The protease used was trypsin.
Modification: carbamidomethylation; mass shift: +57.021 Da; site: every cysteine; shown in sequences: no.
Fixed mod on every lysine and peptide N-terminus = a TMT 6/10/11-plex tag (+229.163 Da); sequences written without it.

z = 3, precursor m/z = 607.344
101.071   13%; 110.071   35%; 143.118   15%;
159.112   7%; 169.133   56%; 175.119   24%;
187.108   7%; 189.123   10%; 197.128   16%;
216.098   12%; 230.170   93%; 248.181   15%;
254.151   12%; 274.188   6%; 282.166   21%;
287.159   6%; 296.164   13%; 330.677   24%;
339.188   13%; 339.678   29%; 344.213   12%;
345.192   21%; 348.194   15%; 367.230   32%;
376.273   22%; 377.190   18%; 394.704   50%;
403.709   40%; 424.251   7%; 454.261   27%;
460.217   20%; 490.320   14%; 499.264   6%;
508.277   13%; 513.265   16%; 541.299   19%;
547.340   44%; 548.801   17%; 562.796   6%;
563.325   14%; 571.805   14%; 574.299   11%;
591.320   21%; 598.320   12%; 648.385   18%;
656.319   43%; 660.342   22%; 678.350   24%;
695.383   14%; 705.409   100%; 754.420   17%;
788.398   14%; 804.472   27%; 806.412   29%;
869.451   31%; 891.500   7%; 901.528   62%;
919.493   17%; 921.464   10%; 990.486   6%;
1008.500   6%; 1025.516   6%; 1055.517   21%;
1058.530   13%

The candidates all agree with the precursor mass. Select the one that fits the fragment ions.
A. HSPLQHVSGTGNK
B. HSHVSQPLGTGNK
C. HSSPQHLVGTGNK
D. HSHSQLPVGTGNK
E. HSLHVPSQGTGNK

(D)
The matched b and y ions number 8 for A, 9 for B, 9 for C, 16 for D and 7 for E.

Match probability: 99%
Assignments: 376.27 is y1 | 490.32 is y2 | 547.34 is y3 | 648.39 is y4 | 705.41 is y5 | 804.47 is y6 | 901.53 is y7 | 367.23 is b1 | 454.26 is b2 | 591.32 is b3 | 296.16 is b3^2+ | 678.35 is b4 | 339.68 is b4^2+ | 806.41 is b5 | 403.71 is b5^2+ | 919.49 is b6 | 287.16 is b3-H2O^2+ | 660.34 is b4-H2O | 330.68 is b4-H2O^2+ | 788.40 is b5-H2O | 394.70 is b5-H2O^2+ | 563.33 is a3 | 891.50 is a6 | 169.13 is int PV-CO | 197.13 is int PV | 216.10 is int SQ | 254.15 is int PVG | 101.07 is immonium Q | 110.07 is immonium H | 230.17 is whole tag